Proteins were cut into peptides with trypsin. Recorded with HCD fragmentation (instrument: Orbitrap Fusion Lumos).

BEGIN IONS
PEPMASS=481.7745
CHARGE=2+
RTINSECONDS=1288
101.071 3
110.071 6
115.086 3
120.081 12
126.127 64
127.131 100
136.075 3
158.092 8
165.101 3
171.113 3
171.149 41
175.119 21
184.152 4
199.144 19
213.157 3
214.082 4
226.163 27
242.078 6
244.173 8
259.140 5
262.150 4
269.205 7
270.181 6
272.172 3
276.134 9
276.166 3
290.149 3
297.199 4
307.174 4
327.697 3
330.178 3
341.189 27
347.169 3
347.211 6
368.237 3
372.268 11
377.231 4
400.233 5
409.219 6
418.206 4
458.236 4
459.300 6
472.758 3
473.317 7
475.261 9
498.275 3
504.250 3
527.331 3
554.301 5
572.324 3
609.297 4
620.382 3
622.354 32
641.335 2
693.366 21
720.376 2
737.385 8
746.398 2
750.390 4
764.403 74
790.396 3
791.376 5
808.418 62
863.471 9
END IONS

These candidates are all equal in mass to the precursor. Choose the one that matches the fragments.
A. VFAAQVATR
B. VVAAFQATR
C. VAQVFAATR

Candidate B.

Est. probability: 0.99
Peak identities: [(101.07, "Imm-Q"), (120.08, "Imm-F"), (158.09, "y1-NH3"), (171.15, "a2"), (175.12, "y1"), (199.14, "b2"), (259.14, "y2-NH3"), (270.18, "b3"), (276.17, "y2"), (290.15, "int AAF"), (330.18, "y3-NH3"), (347.17, "int AFQ"), (418.21, "int AAFQ"), (458.24, "y4-NH3"), (475.26, "y4"), (693.37, "y6"), (746.40, "y7-H2O"), (764.40, "y7"), (863.47, "y8")]